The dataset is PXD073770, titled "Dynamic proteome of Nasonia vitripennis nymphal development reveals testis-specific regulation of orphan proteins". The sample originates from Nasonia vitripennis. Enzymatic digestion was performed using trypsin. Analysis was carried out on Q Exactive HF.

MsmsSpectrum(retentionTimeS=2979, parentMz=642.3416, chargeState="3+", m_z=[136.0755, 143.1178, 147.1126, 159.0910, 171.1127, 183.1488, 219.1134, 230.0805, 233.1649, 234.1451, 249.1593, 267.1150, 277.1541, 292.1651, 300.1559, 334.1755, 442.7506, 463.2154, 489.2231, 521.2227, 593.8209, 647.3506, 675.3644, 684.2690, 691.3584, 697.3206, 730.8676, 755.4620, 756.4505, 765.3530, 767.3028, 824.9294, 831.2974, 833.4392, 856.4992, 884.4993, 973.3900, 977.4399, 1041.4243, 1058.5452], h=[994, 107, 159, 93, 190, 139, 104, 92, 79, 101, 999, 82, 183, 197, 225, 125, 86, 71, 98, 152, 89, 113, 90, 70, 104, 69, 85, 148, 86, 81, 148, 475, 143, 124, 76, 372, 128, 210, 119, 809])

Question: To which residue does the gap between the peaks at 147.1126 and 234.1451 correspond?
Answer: The difference is 87.0325, which corresponds to serine (S), residue mass 87.0320.

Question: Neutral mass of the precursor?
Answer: 1924.003 Da, obtained as 3 × (m/z − 1.00728).

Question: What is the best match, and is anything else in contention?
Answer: YIGLEYKPQAATGEGLSK
ID confidence: near certain, 99%

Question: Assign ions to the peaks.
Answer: y1 = 147.1126; y2 = 234.1451; y7 = 691.3584; y9 = 833.4392; y11 = 1058.5452; y12 2+ = 593.8209; y16 2+ = 824.9294; b2 = 277.1541; b3 = 334.1755; y14-H2O 2+ = 730.8676; a2 = 249.1593; internal-IG-CO = 143.1178; internal-IG = 171.1127; internal-YK = 292.1651; internal-GLE = 300.1559; internal-GLEY = 463.2154; imm(Y) = 136.0755

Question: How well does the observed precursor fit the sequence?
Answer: The calculated m/z equals 642.3387; accordingly, the error equals +4.6 ppm.

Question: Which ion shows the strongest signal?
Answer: The peak at m/z 249.1593 comes from a2, that is, the first 2 residues (YI), charge 1+, minus CO.

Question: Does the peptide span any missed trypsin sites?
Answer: None present.

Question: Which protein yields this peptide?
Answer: Putative hydroxypyruvate isomerase (100117959, A0A7M7G975), residues 238 to 255.